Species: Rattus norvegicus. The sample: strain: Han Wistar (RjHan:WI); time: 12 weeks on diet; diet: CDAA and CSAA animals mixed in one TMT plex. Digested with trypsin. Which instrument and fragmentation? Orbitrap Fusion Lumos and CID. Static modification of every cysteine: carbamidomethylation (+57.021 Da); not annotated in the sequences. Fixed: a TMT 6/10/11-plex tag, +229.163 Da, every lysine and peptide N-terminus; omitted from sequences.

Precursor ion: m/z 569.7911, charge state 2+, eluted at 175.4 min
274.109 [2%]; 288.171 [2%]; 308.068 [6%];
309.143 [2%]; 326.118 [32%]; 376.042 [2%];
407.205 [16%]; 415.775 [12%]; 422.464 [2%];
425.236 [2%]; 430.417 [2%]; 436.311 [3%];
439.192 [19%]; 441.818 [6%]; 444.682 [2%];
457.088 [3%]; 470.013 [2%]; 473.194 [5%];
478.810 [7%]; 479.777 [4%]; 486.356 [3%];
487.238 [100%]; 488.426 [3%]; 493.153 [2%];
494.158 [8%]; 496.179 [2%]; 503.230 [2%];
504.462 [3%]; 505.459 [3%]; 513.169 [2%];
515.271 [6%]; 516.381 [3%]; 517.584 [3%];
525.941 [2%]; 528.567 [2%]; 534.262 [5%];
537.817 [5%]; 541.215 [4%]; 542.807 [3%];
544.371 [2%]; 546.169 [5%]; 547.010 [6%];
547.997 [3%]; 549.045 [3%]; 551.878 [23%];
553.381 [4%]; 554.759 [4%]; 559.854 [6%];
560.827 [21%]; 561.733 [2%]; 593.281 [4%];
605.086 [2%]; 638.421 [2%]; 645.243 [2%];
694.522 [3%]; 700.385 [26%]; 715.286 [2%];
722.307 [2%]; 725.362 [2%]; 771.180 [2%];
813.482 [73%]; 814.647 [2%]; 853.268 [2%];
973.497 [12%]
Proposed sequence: QQDVLCF
Chance of being right: 90%
Mods: only the fixed ones
Molecular formula: C47[13C]4H80N11[15N]O15S
Calculated mass: 1137.5691 Da
Mass error: -1.3 ppm
Share of listed intensity explained: 32%
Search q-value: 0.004
Precursor neutral mass: 1137.568 Da
Order not fixed by the main ion series: Q1-V4
Fragment annotation:
274.109 [2%] (?); 288.171 [2%] (?); 308.068 [6%] (?);
309.143 [2%] (?); 326.118 [32%] (y(2)); 376.042 [2%] (?);
407.205 [16%] (?); 415.775 [12%] (?); 422.464 [2%] (?);
425.236 [2%] (?); 430.417 [2%] (?); 436.311 [3%] (?);
439.192 [19%] (y(3)); 441.818 [6%] (?); 444.682 [2%] (?);
457.088 [3%] (?); 470.013 [2%] (?); 473.194 [5%] (?);
478.810 [7%] (?); 479.777 [4%] (?); 486.356 [3%] (?);
487.238 [100%] (?); 488.426 [3%] (?); 493.153 [2%] (?);
494.158 [8%] (?); 496.179 [2%] (?); 503.230 [2%] (?);
504.462 [3%] (?); 505.459 [3%] (?); 513.169 [2%] (?);
515.271 [6%] (?); 516.381 [3%] (?); 517.584 [3%] (?);
525.941 [2%] (?); 528.567 [2%] (?); 534.262 [5%] (?);
537.817 [5%] (?); 541.215 [4%] (?); 542.807 [3%] (?);
544.371 [2%] (?); 546.169 [5%] (?); 547.010 [6%] (?);
547.997 [3%] (?); 549.045 [3%] (?); 551.878 [23%] (?);
553.381 [4%] (?); 554.759 [4%] (?); 559.854 [6%] (?);
560.827 [21%] (?); 561.733 [2%] (?); 593.281 [4%] (?);
605.086 [2%] (?); 638.421 [2%] (?); 645.243 [2%] (?);
694.522 [3%] (?); 700.385 [26%] (b(4)); 715.286 [2%] (?);
722.307 [2%] (?); 725.362 [2%] (?); 771.180 [2%] (?);
813.482 [73%] (b(5)); 814.647 [2%] (?); 853.268 [2%] (?);
973.497 [12%] (b(6))